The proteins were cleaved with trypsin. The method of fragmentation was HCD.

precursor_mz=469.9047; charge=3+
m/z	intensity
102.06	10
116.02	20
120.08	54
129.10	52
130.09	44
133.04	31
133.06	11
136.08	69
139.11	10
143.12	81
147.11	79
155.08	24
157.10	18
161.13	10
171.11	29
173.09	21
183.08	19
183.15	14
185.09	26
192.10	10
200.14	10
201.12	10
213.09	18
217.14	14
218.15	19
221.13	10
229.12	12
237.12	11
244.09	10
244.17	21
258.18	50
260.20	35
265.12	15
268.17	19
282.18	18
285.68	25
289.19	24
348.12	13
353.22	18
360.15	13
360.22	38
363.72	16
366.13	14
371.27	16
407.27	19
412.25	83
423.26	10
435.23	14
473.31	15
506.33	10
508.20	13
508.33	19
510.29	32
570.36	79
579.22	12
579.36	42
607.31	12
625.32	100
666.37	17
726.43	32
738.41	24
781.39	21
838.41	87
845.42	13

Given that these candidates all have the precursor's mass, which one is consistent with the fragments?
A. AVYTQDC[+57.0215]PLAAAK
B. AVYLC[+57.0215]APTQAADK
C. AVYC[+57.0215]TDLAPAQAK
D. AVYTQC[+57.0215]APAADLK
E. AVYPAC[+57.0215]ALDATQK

The answer is AVYTQDC[+57.0215]PLAAAK, option A.

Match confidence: 99%
Interpreted peaks:
147.11  y(1) +K
218.15  y(2) +A
289.19  y(3) +A
360.22  y(4) +A
473.31  y(5) +L
570.36  y(6) +P
285.68  y(6)++
845.42  y(8) +DC[+57.0215]
171.11  b(2) +AV
435.23  b(4) +YT
129.10  y(1)-H2O
130.09  y(1)-NH3
200.14  y(2)-H2O
201.12  y(2)-NH3
143.12  a(2)
282.18  PLA internal
353.22  PLAA internal
508.20  YTQD internal
133.04  immonium C(cam)
136.08  immonium Y